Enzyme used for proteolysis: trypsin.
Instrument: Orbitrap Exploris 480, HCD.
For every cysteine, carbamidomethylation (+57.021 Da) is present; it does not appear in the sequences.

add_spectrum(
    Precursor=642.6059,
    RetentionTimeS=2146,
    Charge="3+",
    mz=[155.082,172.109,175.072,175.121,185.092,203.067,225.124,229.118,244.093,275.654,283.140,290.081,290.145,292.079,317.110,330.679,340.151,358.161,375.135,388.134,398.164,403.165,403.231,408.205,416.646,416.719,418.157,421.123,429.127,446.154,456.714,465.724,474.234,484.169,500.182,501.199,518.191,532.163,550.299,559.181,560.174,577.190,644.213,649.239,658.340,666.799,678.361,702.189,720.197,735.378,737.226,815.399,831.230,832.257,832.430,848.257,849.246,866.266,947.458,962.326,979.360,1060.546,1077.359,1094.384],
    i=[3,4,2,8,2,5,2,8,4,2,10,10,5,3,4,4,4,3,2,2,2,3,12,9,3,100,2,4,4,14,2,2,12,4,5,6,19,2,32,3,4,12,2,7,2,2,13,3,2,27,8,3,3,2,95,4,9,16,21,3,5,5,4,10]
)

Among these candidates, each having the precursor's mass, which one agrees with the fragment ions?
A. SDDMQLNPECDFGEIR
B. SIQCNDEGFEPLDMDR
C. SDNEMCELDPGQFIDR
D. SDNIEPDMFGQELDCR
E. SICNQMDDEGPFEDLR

Candidate C: SDNEMCELDPGQFIDR. Ion types: b and y; matched: 3 for A, 2 for B, 20 for C, 3 for D and 2 for E.

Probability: 0.99
What each peak is: 155.082 = int(PG), 175.072 = a2, 175.121 = y1, 203.067 = b2, 229.118 = int(LD), 244.093 = int(NE), 275.654 = y4++, 283.140 = int(PGQ), 290.081 = int(CE), 290.145 = y2, 292.079 = int(MC), 317.110 = b3, 330.679 = y5-H2O++, 340.151 = int(ELD-H2O), 358.161 = int(ELD), 375.135 = int(NEM), 403.165 = int(CEL), 403.231 = y3, 408.205 = y7-NH3++, 416.719 = y7++, 418.157 = a4, 421.123 = int(EMC), 429.127 = b4-NH3, 446.154 = b4, 465.724 = y8-NH3++, 474.234 = y8++, 518.191 = int(CELD), 550.299 = y4, 559.181 = b5-H2O, 560.174 = b5-NH3, 577.190 = b5, 666.799 = y11-NH3++, 678.361 = y5, 720.197 = b6-NH3, 735.378 = y6, 737.226 = b6, 815.399 = y7-NH3, 832.430 = y7, 848.257 = b7-H2O, 849.246 = b7-NH3, 866.266 = b7, 947.458 = y8, 962.326 = b8-NH3, 979.360 = b8, 1060.546 = y9, 1077.359 = b9-NH3, 1094.384 = b9